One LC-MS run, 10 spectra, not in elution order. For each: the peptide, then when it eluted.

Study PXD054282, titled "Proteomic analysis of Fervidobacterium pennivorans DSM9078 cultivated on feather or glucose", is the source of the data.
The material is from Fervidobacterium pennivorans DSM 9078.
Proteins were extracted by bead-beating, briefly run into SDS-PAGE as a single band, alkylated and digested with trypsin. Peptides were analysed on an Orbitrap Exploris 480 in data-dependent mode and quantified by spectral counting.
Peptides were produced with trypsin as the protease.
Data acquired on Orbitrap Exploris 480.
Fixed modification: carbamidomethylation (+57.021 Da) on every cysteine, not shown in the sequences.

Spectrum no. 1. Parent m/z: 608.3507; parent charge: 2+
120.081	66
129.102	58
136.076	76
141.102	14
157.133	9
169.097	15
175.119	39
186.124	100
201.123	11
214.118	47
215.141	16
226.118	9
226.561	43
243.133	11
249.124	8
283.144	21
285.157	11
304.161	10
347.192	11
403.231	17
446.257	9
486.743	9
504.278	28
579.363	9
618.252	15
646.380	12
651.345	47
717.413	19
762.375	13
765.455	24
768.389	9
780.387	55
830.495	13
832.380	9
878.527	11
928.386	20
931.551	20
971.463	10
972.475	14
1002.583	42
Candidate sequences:
* NVATLASLVAEK | 0.99
Peaks accounted for: 186.124 is a2; 129.102 is y1-H2O; 214.118 is b2; 1002.583 is y10; 931.551 is y9; 717.413 is y7; 830.495 is y8; 646.380 is y6; 285.157 is b3; 347.192 is y3; 446.257 is y4
Probably co-isolated: YFKDMQDIEFTVER [z=3] - 175.119 is y1; 304.161 is y2; 403.231 is y3; 504.278 is y4; 651.345 is y5; 780.387 is y6; 928.386 is b7
Recorded at 69.8 min

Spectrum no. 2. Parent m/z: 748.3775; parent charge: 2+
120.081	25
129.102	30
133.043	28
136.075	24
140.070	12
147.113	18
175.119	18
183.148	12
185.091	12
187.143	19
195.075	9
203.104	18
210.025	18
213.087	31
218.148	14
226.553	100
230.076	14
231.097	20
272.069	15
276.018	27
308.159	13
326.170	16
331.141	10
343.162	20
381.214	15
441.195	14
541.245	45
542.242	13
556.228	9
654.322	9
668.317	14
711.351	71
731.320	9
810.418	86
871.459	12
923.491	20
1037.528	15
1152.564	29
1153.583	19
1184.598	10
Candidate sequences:
* ETIDNIVGICYAK | 0.99
Peaks accounted for: 810.418 is y7; 711.351 is y6; 541.245 is y4; 213.087 is b2-H2O; 129.102 is y1-H2O; 1152.564 is y10; 133.043 is immonium C(cam); 136.075 is immonium Y; 231.097 is b2; 343.162 is internal IDN; 923.491 is y8; 203.104 is a2; 147.113 is y1; 326.170 is b3-H2O; 381.214 is y3; 1037.528 is y9; 441.195 is b4-H2O; 230.076 is internal DN; 668.317 is b6-H2O; 218.148 is y2; 331.141 is internal GIC; 556.228 is b5-NH3; 654.322 is y5
Recorded at 71.3 min

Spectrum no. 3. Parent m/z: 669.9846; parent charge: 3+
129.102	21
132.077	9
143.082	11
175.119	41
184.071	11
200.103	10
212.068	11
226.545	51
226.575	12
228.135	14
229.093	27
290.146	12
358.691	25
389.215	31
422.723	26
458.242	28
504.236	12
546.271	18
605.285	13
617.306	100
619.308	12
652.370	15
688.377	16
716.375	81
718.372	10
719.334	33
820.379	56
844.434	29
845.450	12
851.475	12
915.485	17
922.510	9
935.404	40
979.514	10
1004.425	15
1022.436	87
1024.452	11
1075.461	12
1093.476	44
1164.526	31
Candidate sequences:
* M[+15.9949]RELAVQAASDTNTDVDR | 0.99
Peaks accounted for: 617.306 is b5; 1022.436 is y9; 716.375 is b6; 820.379 is y7; 1093.476 is y10; 175.119 is y1; 935.404 is y8; 719.334 is y6; 1164.526 is y11; 389.215 is y3; 844.434 is b7; 458.242 is b8(2+); 422.723 is b7(2+); 358.691 is b6(2+); 546.271 is b4; 688.377 is a6; 1004.425 is y9-H2O; 228.135 is internal VQ; 605.285 is y5; 851.475 is b8-CH4SO; 290.146 is y2; 1075.461 is y10-H2O; 504.236 is y4; 143.082 is internal AA; 200.103 is internal QA; 922.510 is b9-CH4SO
Recorded at 37.4 min

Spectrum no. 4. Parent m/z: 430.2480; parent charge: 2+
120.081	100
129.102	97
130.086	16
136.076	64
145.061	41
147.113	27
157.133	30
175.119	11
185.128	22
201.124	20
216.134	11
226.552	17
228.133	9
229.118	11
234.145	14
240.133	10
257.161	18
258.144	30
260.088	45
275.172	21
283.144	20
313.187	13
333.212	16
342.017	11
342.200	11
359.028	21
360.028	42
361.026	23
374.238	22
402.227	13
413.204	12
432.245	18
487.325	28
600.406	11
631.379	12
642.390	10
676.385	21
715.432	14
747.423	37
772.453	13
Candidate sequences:
* SGDILVQK | 0.99
Peaks accounted for: 129.102 is y1-H2O; 260.088 is b3; 145.061 is b2; 258.144 is y2-NH3; 487.325 is y4; 147.113 is y1; 374.238 is y3; 275.172 is y2; 257.161 is y2-H2O; 130.086 is y1-NH3; 715.432 is y6; 772.453 is y7; 342.200 is internal DIL; 600.406 is y5
Recorded at 26.6 min

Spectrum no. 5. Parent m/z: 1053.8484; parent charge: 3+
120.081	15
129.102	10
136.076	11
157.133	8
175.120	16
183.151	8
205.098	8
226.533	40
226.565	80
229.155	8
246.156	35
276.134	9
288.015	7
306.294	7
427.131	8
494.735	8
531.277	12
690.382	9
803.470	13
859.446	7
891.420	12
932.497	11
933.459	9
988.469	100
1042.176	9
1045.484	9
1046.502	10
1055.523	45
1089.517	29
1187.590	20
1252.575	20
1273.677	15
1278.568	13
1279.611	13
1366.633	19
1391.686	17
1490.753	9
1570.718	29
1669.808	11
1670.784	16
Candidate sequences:
* AITKEFIEEGCIVVGFNYTPSSENIDAR | 0.99
Peaks accounted for: 988.469 is y9; 246.156 is y2; 1570.718 is y14; 1089.517 is y10; 1252.575 is y11; 1366.633 is y12; 1391.686 is b12; 175.120 is y1; 120.081 is immonium F; 803.470 is b7; 891.420 is y8; 531.277 is b9(2+); 1669.808 is y15; 932.497 is b8; 136.076 is immonium Y; 1490.753 is b13; 690.382 is b6; 157.133 is a2; 494.735 is y9(2+); 205.098 is internal GF
Recorded at 84.5 min

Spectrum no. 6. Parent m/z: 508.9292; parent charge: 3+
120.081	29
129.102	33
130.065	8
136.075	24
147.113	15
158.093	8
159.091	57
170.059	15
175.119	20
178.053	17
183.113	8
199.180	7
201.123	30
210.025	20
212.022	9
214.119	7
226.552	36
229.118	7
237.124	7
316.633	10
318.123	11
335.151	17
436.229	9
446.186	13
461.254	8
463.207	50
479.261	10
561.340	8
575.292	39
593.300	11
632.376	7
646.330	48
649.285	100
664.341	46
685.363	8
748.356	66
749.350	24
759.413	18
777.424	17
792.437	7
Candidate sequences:
* EVLHNAIVWQCR | 0.99
Peaks accounted for: 649.285 is y4; 748.356 is y5; 159.091 is immonium W; 463.207 is y3; 646.330 is b6-H2O; 664.341 is b6; 575.292 is b5-H2O; 201.123 is a2; 175.119 is y1; 759.413 is b7-H2O; 335.151 is y2; 777.424 is b7; 446.186 is y3-NH3; 318.123 is y2-NH3; 593.300 is b5; 316.633 is y4-NH3(2+); 479.261 is b4; 436.229 is internal LHNA; 461.254 is b4-H2O; 158.093 is y1-NH3; 229.118 is b2
Recorded at 51.5 min

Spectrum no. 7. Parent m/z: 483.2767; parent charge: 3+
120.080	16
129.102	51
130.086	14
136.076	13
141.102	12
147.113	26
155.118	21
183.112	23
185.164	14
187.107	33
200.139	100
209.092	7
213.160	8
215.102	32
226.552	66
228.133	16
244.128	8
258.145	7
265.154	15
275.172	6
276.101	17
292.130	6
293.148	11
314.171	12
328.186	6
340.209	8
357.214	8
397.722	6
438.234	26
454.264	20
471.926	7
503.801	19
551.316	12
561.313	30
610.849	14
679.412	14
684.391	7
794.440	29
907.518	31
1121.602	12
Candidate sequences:
* NLVDVLDKIYQK | 0.99
Peaks accounted for: 200.139 is a2; 129.102 is y1-H2O; 187.107 is internal VD-CO; 215.102 is internal VD; 907.518 is y7; 561.313 is y9(2+); 794.440 is y6; 147.113 is y1; 438.234 is y3; 454.264 is y7(2+); 503.801 is y8(2+); 228.133 is b2; 185.164 is internal LV-CO; 679.412 is y5; 130.086 is y1-NH3; 610.849 is y10(2+); 136.076 is immonium Y; 314.171 is internal VDV; 551.316 is y4; 1121.602 is y9; 357.214 is internal LDK; 244.128 is internal DK; 213.160 is internal LV; 340.209 is y5(2+); 258.145 is y2-NH3; 275.172 is y2; 292.130 is internal YQ; 397.722 is y6(2+); 328.186 is internal LVD
Recorded at 85.3 min

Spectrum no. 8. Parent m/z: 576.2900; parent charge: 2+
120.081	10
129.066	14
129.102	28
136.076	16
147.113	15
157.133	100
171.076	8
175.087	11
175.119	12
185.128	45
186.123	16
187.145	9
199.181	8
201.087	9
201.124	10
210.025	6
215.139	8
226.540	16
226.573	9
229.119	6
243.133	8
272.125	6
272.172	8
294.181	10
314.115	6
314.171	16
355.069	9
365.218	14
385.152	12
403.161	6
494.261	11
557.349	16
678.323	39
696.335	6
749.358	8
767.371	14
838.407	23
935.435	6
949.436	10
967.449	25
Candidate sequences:
* ALEAAWEAYK | 0.99
Peaks accounted for: 157.133 is a2; 185.128 is b2; 678.323 is y5-H2O; 129.102 is y1-H2O; 967.449 is y8; 838.407 is y7; 136.076 is immonium Y; 314.171 is b3; 147.113 is y1; 767.371 is y6; 949.436 is y8-H2O; 201.087 is internal EA; 215.139 is internal LE-CO; 243.133 is internal LE; 749.358 is y6-H2O; 272.125 is internal EAA; 696.335 is y5
Recorded at 47.3 min

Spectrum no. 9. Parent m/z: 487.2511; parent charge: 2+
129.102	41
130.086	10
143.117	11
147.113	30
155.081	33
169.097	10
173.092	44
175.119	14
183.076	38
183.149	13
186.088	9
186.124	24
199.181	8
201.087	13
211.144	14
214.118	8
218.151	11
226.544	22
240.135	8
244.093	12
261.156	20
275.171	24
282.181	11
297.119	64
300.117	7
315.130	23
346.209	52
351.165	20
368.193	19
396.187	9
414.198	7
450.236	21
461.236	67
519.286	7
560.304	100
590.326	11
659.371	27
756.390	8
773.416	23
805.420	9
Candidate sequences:
* EANVVDAGAK | 0.99
Peaks accounted for: 560.304 is y6; 461.236 is y5; 297.119 is b3-H2O; 346.209 is y4; 173.092 is a2; 129.102 is y1-H2O; 183.076 is b2-H2O; 147.113 is y1; 659.371 is y7; 186.124 is internal NV-CO; 275.171 is y3; 773.416 is y8; 315.130 is b3; 201.087 is b2; 244.093 is internal DAG; 218.151 is y2; 130.086 is y1-NH3; 396.187 is b4-H2O; 186.088 is internal AN; 756.390 is y8-NH3; 214.118 is internal NV; 414.198 is b4
Recorded at 17.6 min

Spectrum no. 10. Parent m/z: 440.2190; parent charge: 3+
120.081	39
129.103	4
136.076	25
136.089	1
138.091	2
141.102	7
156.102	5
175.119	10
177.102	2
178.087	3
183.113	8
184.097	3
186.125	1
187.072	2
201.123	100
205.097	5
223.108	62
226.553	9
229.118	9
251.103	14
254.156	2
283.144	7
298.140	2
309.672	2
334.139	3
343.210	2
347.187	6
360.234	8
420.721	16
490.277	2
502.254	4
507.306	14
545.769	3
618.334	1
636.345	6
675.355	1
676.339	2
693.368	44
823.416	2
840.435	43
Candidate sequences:
* DLSYFGEFGKR | 0.99
Peaks accounted for: 201.123 is a2; 223.108 is internal SY-CO; 693.368 is y6; 840.435 is y7; 120.081 is immonium F; 136.076 is immonium Y; 420.721 is y7(2+); 251.103 is internal SY; 507.306 is y4; 175.119 is y1; 229.118 is b2; 360.234 is y3; 347.187 is y6(2+); 636.345 is y5; 205.097 is internal FG; 502.254 is y8(2+); 545.769 is y9(2+); 334.139 is internal FGE; 254.156 is y4(2+); 823.416 is y7-NH3; 309.672 is y5-H2O(2+); 177.102 is internal FG-CO; 676.339 is y6-NH3; 298.140 is b3-H2O; 343.210 is y3-NH3; 187.072 is internal GE; 490.277 is y4-NH3; 675.355 is y6-H2O; 186.125 is internal GK; 618.334 is y5-H2O
Recorded at 65.8 min